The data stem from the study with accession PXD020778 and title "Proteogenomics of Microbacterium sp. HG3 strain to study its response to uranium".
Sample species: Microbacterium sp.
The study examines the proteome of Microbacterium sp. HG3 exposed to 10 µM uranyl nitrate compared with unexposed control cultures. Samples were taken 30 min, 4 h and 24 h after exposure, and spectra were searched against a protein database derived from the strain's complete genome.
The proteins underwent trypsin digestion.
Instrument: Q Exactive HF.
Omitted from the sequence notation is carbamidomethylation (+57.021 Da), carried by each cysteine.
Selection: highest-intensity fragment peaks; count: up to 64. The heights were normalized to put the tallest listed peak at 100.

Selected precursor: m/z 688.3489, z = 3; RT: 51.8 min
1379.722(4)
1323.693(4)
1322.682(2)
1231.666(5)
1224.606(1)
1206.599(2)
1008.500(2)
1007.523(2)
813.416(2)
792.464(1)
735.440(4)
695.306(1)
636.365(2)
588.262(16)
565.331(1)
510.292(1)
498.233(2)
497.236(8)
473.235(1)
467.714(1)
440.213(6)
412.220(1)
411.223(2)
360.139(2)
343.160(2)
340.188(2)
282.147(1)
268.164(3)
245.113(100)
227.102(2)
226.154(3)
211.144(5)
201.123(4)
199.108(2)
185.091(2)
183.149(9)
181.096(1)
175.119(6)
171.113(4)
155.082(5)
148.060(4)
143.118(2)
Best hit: KTGADDPKPLEAVGPLGGDPE
Chance of being right: 90%
Competing matches: -
Modifications: none
Molecular formula: C89H143N23O33
Calculated monoisotopic mass: 2062.0219 Da
Precursor error: +1.5 ppm
Backbone bonds with an ion: 9 of 20
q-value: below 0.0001
Neutral mass: 2062.025 Da
What each peak is:
1379.722(4) b14
1323.693(4) ?
1322.682(2) b13
1231.666(5) ?
1224.606(1) ?
1206.599(2) b12-NH3
1008.500(2) ?
1007.523(2) ?
813.416(2) b8
792.464(1) ?
735.440(4) ?
695.306(1) ?
636.365(2) ?
588.262(16) b6
565.331(1) int(PKPLE)
510.292(1) int(PLEAV)
498.233(2) ?
497.236(8) ?
473.235(1) b5
467.714(1) ?
440.213(6) int(PLGGD)
412.220(1) ?
411.223(2) int(PLEA)
360.139(2) y3
343.160(2) b7++
340.188(2) int(PLE)
282.147(1) ?
268.164(3) int(GPL)
245.113(100) y2
227.102(2) y2-H2O
226.154(3) int(PK)
211.144(5) int(PL)
201.123(4) ?
199.108(2) ?
185.091(2) ?
183.149(9) int(PL-CO)
181.096(1) ?
175.119(6) ?
171.113(4) int(AV)
155.082(5) int(GP)
148.060(4) y1
143.118(2) int(AV-CO)